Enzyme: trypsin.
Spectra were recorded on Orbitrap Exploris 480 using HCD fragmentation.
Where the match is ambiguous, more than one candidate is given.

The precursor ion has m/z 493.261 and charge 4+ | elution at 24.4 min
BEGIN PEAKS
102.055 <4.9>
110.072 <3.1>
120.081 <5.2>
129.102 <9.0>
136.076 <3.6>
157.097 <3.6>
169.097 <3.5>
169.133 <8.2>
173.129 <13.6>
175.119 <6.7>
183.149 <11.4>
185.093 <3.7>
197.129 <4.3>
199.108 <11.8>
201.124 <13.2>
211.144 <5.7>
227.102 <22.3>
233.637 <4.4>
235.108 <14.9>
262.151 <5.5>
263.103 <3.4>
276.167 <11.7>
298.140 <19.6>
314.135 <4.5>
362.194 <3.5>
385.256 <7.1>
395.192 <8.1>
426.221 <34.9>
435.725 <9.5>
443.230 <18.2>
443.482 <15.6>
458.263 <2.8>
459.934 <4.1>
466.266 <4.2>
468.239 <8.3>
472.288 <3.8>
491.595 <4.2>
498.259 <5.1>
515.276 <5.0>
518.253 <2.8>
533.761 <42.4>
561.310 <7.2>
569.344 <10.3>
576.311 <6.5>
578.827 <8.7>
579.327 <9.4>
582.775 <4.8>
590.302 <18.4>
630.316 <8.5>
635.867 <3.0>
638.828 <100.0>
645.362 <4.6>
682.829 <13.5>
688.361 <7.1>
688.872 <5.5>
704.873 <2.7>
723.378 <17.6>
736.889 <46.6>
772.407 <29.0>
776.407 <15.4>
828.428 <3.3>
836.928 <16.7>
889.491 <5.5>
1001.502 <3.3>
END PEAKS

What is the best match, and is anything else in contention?
ISPEAPVPIMKMDRETR
Assignment confidence: 99%
Other candidates: none close

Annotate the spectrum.
* 175.119 = y1
* 276.167 = y2
* 561.310 = y4
* 468.239 = y7 2+
* 533.761 = y8 2+
* 590.302 = y9 2+
* 638.828 = y10 2+
* 426.221 = y10 3+
* 688.361 = y11 2+
* 736.889 = y12 2+
* 491.595 = y12 3+
* 772.407 = y13 2+
* 515.276 = y13 3+
* 836.928 = y14 2+
* 443.230 = y15 4+
* 201.124 = b2
* 498.259 = b5
* 630.316 = y10-NH3 2+
* 173.129 = a2
* 157.097 = internal SP-CO
* 169.097 = internal AP
* 169.133 = internal PV-CO
* 183.149 = internal PI-CO
* 185.093 = internal SP
* 197.129 = internal PV
* 199.108 = internal PE-CO
* 211.144 = internal PI
* 227.102 = internal PE
* 298.140 = internal PEA
* 314.135 = internal SPE
* 395.192 = internal PEAP
* 102.055 = imm. E
* 443.482 = y15 4+ isotope